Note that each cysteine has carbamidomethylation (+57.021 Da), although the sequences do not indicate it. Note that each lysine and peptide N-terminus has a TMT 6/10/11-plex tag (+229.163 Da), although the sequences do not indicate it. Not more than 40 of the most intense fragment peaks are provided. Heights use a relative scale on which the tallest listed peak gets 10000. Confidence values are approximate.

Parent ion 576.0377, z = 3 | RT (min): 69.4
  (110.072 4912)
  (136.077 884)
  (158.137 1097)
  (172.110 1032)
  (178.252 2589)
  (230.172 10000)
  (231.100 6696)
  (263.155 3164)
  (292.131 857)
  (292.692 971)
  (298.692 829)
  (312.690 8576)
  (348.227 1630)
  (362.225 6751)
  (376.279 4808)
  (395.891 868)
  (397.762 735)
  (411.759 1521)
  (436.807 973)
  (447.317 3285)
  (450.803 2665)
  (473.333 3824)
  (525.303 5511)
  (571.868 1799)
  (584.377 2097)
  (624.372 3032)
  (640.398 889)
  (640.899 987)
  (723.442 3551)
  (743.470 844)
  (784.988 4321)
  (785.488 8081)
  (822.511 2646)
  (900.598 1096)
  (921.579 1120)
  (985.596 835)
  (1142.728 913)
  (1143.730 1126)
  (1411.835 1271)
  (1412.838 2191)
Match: LKAEIEHAK [98%]
Calculated mass: 1725.0757 Da; Error: +9.0 ppm; Bond coverage: 4 of 8; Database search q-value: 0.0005; Observed mass: 1725.091 Da; Stretches of unproven order: L1-E4, I5-E6
What each peak is:
110.072: imm. H
230.172: cleaved tag
292.692: y3(2+)
376.279: y1
447.317: y2
450.803: b4(2+)
571.868: b6(2+)
584.377: y3
640.398: b7(2+)
640.899: b7(2+)+i
900.598: b4
1142.728: b6
1143.730: b6+i

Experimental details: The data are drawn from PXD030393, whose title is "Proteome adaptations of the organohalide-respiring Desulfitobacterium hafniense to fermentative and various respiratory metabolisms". Material from Desulfitobacterium hafniense DCB-2 was analysed. Recorded for this sample: strain: DCB-2; material: cells; extract: OFF-Gel peptide fraction; fraction: 09. Protease: trypsin. The fragmentation method was HCD, and the measurements were made on Orbitrap Fusion Lumos.